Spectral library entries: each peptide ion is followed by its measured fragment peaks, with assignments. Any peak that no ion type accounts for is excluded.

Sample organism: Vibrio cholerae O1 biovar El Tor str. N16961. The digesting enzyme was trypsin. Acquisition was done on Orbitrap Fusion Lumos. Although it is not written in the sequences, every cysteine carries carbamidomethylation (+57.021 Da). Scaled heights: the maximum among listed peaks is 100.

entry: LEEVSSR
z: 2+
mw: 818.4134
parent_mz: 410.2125
mz	I(rel)	Ion
175.118	40	y1
215.139	82	a2
243.133	38	b2
349.184	45	y3
448.250	50	y4
577.297	100	y5
706.334	64	y6
//
Certainty: high